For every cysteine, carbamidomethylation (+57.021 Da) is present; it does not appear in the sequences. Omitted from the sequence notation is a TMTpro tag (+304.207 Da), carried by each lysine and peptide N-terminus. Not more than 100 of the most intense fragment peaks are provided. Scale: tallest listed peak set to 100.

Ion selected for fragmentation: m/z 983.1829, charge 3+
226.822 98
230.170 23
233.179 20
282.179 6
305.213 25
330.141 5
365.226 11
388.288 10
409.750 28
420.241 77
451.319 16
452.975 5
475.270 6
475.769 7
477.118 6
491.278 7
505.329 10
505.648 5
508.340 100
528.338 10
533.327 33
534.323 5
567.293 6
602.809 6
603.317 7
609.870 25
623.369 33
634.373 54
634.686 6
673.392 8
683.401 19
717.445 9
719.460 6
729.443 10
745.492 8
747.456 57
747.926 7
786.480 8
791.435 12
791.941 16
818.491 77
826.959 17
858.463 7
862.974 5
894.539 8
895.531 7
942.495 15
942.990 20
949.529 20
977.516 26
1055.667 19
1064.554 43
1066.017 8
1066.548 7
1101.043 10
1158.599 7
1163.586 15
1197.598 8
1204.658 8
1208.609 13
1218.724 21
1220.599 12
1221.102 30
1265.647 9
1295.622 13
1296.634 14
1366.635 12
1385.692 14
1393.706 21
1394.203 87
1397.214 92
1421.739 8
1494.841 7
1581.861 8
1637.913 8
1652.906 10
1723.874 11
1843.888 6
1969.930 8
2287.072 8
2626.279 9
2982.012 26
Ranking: {"DITLAMDCAASEFYKDGK": "99%"}
PTMs: only the fixed ones; Formula: C111[13C]21H210N24[15N]6O40S2; Monoisotopic mass: 2946.5289 Da; Precursor error: -0.7 ppm; Matched intensity: 55%; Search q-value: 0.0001; Observed mass: 2946.527 Da; Order not fixed by the main ion series: C8-A9
Peak assignments:
305.213  intact tag
420.241  b1
451.319  y1
505.329  a2
508.340  y2
528.338  y4 2+
533.327  b2
609.870  y5 2+
623.369  y3
634.373  b3
683.401  y6 2+
719.460  a4
729.443  b4-H2O
747.456  b4
747.926  y7 2+
791.435  y8 2+
791.941  y8 2+ iso1
818.491  b5
826.959  y9 2+
858.463  FYKD internal
942.495  y11 2+
942.990  y11 2+ iso1
949.529  b6
977.516  parent-NH3 3+
1055.667  y4
1064.554  b7
1101.043  y14 2+
1218.724  y5
1220.599  b16 2+
1221.102  b16 2+ iso1
1295.622  b9
1296.634  b9 iso1
1494.841  y7
1581.861  y8
1652.906  y9

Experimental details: Proteolysis: trypsin. Analysis was carried out on Orbitrap Fusion Lumos.